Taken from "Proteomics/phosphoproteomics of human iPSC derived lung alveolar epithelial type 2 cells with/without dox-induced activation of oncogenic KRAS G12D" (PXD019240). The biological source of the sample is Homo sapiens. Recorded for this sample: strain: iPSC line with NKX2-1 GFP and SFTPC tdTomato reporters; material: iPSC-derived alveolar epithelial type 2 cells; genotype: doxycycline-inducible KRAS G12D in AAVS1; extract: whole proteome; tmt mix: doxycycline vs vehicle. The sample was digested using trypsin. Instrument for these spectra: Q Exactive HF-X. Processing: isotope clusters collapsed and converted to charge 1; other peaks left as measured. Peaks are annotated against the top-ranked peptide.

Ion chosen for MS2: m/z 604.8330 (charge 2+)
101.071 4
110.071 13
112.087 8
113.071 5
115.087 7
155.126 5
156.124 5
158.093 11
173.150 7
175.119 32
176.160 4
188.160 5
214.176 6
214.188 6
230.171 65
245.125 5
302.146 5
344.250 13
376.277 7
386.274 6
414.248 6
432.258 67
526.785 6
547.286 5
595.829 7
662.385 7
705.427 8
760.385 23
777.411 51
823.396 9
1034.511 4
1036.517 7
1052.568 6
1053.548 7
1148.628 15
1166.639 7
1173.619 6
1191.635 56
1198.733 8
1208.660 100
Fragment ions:
m/z 112.087: immonium R-17
m/z 158.093: y1-17
m/z 175.119: y1
m/z 230.171: tag ion
m/z 245.125: y2-17
m/z 302.146: y3-17
m/z 386.274: b1
m/z 414.248: y4-18
m/z 432.258: y4
m/z 547.286: y5
m/z 595.829: p-18^2+
m/z 662.385: b3
m/z 760.385: b4-17
m/z 777.411: b4
m/z 823.396: y7
m/z 1208.660: p
Match: [TMT6plex]-RFEDLGSR [0.95]
Molecular formula: C49[13C]4H86N15[15N]O16 | Matched intensity: 65% | Bonds covered: 4 of 7 | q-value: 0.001 | Order taken from the database: F2-E3, L5-S7